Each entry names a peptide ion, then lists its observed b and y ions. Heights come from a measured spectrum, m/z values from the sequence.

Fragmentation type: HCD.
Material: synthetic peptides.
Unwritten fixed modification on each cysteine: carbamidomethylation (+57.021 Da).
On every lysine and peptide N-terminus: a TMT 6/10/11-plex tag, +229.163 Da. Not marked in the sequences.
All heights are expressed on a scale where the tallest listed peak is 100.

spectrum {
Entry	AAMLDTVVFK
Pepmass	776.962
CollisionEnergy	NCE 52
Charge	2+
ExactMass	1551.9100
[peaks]
(301.207; 100) b1+
(372.244; 98) b2+
(376.276; 18) y1+
(503.285; 37) b3+
(523.344; 10) y2+
(616.369; 9) b4+
(622.413; 3) y3+
(731.396; 35) b5+
(832.444; 6) b6+
}

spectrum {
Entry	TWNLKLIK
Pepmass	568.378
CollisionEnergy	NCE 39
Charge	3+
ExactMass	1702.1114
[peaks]
(331.218; 55) b1+
(376.276; 100) y1+
(480.355; 30) y4++
(489.360; 58) y2+
(517.297; 18) b2+
(536.897; 38) y5++
(551.345; 91) b5++
(593.918; 50) y6++
(602.444; 62) y3+
(607.887; 67) b6++
(631.340; 34) b3+
(664.429; 57) b7++
(686.958; 78) y7++
(744.424; 19) b4+
(959.702; 6) y4+
(1214.766; 4) b6+
}

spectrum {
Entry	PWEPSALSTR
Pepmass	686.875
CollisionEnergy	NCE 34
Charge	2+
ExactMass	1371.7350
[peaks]
(175.119; 44) y1+
(513.302; 22) b2+
(642.345; 89) b3+
(731.405; 100) y7+
(826.430; 11) b5+
(860.447; 22) y8+
(897.467; 33) b6+
(1010.551; 11) b7+
(1046.526; 11) y9+
(1097.583; 11) b8+
}

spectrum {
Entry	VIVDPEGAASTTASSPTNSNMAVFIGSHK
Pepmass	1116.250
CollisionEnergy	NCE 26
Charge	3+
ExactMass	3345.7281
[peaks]
(376.276; 25) y1+
(656.418; 100) b4+
(657.388; 75) y4+
(770.472; 25) y5+
(866.456; 75) y14++
(909.972; 25) y15++
(917.541; 75) y6+
(1016.609; 25) y7+
(1081.609; 25) b9+
}

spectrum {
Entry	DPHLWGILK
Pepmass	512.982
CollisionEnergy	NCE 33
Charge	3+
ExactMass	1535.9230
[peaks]
(290.158; 69) b3++
(345.197; 100) b1+
(346.700; 31) b4++
(376.276; 41) y1+
(423.276; 2) y5++
(439.740; 9) b5++
(442.250; 9) b2+
(468.250; 55) b6++
(489.360; 54) y2+
(524.792; 6) b7++
(548.347; 5) y7++
(579.309; 49) b3+
(581.335; 2) b8++
(596.874; 23) y8++
(602.444; 16) y3+
(659.465; 70) y4+
(692.393; 18) b4+
(845.545; 39) y5+
(935.494; 1) b6+
(958.629; 8) y6+
}

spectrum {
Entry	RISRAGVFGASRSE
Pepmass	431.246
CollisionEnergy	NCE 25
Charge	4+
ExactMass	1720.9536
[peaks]
(148.060; 11) y1+
(193.639; 16) b1++
(235.092; 16) y2+
(248.168; 13) b4+++
(275.135; 11) y5++
(290.854; 20) b6+++
(303.646; 13) y6++
(323.877; 9) b7+++
(372.900; 42) b8+++
(377.180; 24) y7++
(391.907; 31) b9+++
(415.586; 38) b10+++
(444.596; 11) b11+++
(478.226; 67) y4+
(485.311; 16) b7++
(549.263; 33) y5+
(587.356; 13) b9++
(606.284; 100) y6+
(612.310; 7) y12++
(668.852; 11) y13++
(753.353; 16) y7+
}

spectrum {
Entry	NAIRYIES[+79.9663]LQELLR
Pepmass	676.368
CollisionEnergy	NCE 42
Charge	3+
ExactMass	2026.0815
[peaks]
(175.119; 100) y1+
(288.203; 7) y2+
(342.721; 58) b4++
(344.213; 17) b1+
(401.287; 32) y3+
(415.250; 62) b2+
(424.253; 17) b5++
(480.795; 12) b6++
(528.334; 23) b3+
(530.330; 17) y4+
(545.316; 32) b7++
(658.388; 19) y5+
(771.472; 19) y6+
}

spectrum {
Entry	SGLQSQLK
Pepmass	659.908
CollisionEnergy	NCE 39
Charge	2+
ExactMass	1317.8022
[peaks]
(317.202; 34) b1+
(374.224; 43) b2+
(376.276; 100) y1+
(487.308; 52) b3+
(489.360; 51) y2+
(615.366; 51) b4+
(617.418; 23) y3+
(702.398; 25) b5+
(704.450; 50) y4+
(830.457; 48) b6+
(832.509; 21) y5+
(943.541; 18) b7+
(945.593; 9) y6+
(1002.615; 16) y7+
}

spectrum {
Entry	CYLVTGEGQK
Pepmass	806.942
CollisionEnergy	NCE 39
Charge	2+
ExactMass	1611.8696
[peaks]
(376.276; 54) y1+
(390.201; 99) b1+
(504.334; 12) y2+
(553.264; 89) b2+
(561.356; 50) y3+
(666.348; 100) b3+
(690.398; 11) y4+
(747.420; 46) y5+
(765.417; 52) b4+
(848.468; 60) y6+
(866.464; 20) b5+
(923.486; 8) b6+
(947.536; 26) y7+
(1052.528; 13) b7+
(1060.620; 10) y8+
(1109.550; 3) b8+
(1223.683; 8) y9+
(1237.608; 3) b9+
}

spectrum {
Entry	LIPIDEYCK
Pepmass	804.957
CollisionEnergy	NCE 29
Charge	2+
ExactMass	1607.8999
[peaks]
(343.254; 37) b1+
(376.276; 6) y1+
(456.338; 93) b2+
(536.306; 4) y2+
(577.292; 6) y7++
(633.834; 7) y8++
(666.475; 4) b4+
(699.370; 6) y3+
(781.502; 22) b5+
(828.412; 23) y4+
(910.545; 4) b6+
(943.439; 6) y5+
(1056.523; 2) y6+
(1153.576; 100) y7+
(1233.639; 1) b8+
(1266.660; 14) y8+
}